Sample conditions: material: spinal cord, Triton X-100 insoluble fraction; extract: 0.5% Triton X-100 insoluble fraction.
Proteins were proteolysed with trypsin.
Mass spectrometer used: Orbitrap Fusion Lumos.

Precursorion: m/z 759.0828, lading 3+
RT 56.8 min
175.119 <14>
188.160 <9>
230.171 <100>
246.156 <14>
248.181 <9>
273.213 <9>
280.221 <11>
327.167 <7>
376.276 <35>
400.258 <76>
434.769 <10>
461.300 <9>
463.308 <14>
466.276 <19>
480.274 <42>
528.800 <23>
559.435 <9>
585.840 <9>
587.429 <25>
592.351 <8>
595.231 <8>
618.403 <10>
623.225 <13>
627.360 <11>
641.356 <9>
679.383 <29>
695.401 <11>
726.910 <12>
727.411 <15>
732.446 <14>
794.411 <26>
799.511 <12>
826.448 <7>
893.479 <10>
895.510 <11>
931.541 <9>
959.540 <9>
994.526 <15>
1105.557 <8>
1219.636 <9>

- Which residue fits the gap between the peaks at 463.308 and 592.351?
  gap=129.043; residue=glutamate (E); residue mass=129.043

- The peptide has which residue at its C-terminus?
  It is lysine (K).

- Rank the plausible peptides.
  [TMT6plex]-K[TMT6plex]PDC[Carbamidomethyl]PPQTVDSESK[TMT6plex], very strong

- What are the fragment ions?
  230.17 = tag ion, 327.17 = internal PQT, 376.28 = y1, 400.26 = b3^2+, 463.31 = y2, 480.27 = b4^2+, 528.80 = b5^2+, 559.44 = a1, 587.43 = b1, 592.35 = y3, 641.36 = b7^2+, 679.38 = y4, 794.41 = y5, 799.51 = b3, 893.48 = y6, 931.54 = a4, 959.54 = b4, 994.53 = y7, 1105.56 = y8-17, 1219.64 = y9